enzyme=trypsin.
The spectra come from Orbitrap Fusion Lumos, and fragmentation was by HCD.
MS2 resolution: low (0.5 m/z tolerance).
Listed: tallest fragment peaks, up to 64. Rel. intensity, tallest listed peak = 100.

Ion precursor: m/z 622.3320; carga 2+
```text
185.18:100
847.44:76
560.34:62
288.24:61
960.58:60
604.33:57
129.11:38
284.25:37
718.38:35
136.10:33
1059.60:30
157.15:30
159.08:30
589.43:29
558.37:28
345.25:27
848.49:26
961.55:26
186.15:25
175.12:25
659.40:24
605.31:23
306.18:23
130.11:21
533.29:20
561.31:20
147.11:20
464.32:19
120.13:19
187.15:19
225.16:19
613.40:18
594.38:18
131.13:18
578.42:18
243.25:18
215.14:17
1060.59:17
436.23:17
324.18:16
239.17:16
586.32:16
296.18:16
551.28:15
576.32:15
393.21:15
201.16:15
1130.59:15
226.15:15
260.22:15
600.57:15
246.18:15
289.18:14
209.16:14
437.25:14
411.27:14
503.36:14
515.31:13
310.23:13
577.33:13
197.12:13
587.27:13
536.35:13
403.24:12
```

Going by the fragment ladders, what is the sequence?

The precursor at m/z 622.3320, charge 2+, has a neutral mass of 1242.649 Da.

We read the y series from the C-terminus, starting from water plus a proton (19.018):
y1 175.12: +156.10 = R
y2 288.24: +113.12 = L/I
y3 403.24: +115.00 = D
y 589.43: +186.19 = maybe W, or A + D, or E + G, or S + V; order not shown
y 718.38: +128.95 = E
y 847.44: +129.06 = E
y 960.58: +113.14 = L/I
y 1059.60: +99.02 = V
y 1130.59: +70.99 = A
Intact peptide (MH+) less the final y ion: 113.07 = L/I

In the b series, reading runs from the N-terminus and begins at a proton (1.007):
b2 185.18: +184.17 = maybe A + L/I, or P + S; order not shown
b3 284.25: +99.07 = V

The steps fix LAVLEE(186.19 Da)DLR, where a mass stands for residues that they leave open. L = Leu or Ile.

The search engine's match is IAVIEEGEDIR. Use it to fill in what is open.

186.19: GE, 186.064 by calculation
Calculated mass 1242.646 Da; observed 1242.649 Da.

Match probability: 0.99
Peaks accounted for: 175.12 -> y1+, 288.24 -> y2+, 403.24 -> y3+, 589.43 -> y5+, 718.38 -> y6+, 847.44 -> y7+, 960.58 -> y8+, 1059.60 -> y9+, 1130.59 -> y10+, 185.18 -> b2+, 284.25 -> b3+, 515.31 -> y4-NH3+, 157.15 -> a2+, 613.40 -> parent-H2O++, 848.49 -> y7+ M+1, 961.55 -> y8+ M+1, 1060.59 -> y9+ M+1